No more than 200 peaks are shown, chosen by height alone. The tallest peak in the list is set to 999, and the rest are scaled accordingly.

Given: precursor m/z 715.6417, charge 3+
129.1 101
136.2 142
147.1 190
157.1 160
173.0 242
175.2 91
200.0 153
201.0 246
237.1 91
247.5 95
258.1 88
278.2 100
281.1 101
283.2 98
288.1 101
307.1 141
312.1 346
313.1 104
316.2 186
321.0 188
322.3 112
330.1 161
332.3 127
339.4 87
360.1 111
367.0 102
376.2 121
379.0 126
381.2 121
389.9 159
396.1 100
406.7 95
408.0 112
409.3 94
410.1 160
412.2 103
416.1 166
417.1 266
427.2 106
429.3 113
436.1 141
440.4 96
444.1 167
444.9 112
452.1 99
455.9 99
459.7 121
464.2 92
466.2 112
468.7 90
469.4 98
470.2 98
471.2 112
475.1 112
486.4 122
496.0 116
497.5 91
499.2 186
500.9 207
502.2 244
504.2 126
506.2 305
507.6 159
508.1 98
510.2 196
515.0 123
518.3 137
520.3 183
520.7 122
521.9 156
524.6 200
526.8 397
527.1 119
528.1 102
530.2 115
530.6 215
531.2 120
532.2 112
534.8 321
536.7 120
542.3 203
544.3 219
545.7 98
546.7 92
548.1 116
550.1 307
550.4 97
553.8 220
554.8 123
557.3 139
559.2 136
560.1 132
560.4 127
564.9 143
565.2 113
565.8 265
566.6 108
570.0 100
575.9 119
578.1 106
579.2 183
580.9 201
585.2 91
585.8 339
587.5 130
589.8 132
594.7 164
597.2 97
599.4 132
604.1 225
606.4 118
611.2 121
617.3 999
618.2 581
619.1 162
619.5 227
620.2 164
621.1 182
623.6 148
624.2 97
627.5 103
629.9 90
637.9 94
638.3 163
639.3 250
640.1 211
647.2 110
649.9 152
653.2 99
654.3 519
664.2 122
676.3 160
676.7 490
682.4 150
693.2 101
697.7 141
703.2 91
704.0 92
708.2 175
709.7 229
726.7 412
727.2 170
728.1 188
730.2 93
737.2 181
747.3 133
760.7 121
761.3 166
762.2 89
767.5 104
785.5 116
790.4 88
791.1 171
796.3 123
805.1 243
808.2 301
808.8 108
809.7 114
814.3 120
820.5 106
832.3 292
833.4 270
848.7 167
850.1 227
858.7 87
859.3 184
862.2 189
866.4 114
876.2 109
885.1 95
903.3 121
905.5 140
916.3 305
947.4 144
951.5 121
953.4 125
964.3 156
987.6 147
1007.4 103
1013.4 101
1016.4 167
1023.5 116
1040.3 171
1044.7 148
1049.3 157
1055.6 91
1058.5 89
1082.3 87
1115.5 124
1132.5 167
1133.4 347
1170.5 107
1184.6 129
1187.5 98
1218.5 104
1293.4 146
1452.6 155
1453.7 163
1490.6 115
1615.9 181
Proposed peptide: ISDLTYC(cam)C(cam)GQDSKPDEEK
Estimated probability: 0.99
Mods: carbamidomethylation on C7 and carbamidomethylation on C8
Molecular formula: C87H137N23O36S2
Calculated monoisotopic mass: 2143.9038 Da
Precursor error: -0.2 ppm
Share of listed intensity explained: 15%
Backbone bonds with an ion: 12 of 17
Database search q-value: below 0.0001
Species: Trichodesmium erythraeum
Order not fixed by the main ion series: G9-Q10, S12-K13, D15-E17
Peak assignments:
y_1	147.1
y_4	520.3
y_5	617.3
y_7	832.3
y_8	947.4
y_10	1132.5
y_12	1452.6
y_12^2	726.7
y_13^2	808.2
y_14^2	858.7
y_17^2	1016.4
b_2	201.0
b_3	316.2
b_4	429.3
b_5	530.2
b_6	693.2
b_8	1013.4
b_9-H2O^2	526.8
a_2	173.0
y_12 iso1	1453.7

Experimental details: Sample species: Trichodesmium erythraeum IMS101. The proteins had been digested by trypsin. Instrument used: Orbitrap Fusion. Fragment masses are of low resolution, good to about 0.5 m/z.